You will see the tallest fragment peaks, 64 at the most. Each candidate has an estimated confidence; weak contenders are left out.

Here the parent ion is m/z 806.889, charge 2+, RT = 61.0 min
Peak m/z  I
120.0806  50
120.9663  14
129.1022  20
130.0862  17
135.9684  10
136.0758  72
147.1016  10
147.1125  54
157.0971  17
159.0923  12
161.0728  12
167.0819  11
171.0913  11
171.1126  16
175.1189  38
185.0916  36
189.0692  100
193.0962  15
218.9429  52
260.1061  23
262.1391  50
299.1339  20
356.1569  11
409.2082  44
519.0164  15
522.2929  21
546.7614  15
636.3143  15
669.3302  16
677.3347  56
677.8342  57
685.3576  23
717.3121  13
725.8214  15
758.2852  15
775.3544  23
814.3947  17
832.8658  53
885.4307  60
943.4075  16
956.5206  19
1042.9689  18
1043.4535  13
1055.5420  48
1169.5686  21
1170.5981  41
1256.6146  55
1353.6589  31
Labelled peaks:
imm. F 120.0806
y1-H2O 129.1022
y1-NH3 130.0862
imm. Y 136.0758
y1 147.1125
internal PS-CO 157.0971
a2 161.0728
internal PS-H2O 167.0819
internal GL 171.1126
internal PS 185.0916
b2 189.0692
b3 260.1061
y2 262.1391
internal PSN 299.1339
internal PSNG 356.1569
y3 409.2082
y4 522.2929
y12 2+ 677.3347
y12 2+ isotope 677.8342
y5 685.3576
y6 814.3947
y7 885.4307
y9 1055.5420
y10 1169.5686
y11 1256.6146
y12 1353.6589
Top hit: MGAPSNGLAEYLFDK (prob. 99%)
Elemental formula: C72H109N17O23S
Theoretical neutral mass: 1611.7603 Da
Matched intensity: 68%
Measured neutral mass: 1611.763 Da
Stretches of unproven order: M1-G2, G7-L8

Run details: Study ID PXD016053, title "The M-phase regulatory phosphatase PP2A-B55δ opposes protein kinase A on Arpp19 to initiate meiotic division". Sampled organism(s): Xenopus laevis. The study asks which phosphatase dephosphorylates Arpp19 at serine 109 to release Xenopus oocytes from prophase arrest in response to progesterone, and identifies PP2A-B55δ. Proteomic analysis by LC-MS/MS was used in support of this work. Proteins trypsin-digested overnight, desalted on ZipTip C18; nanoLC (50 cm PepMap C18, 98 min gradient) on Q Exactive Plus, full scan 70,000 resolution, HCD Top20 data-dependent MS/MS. Proteolysis was carried out with trypsin. Analysis was carried out on Q Exactive Plus.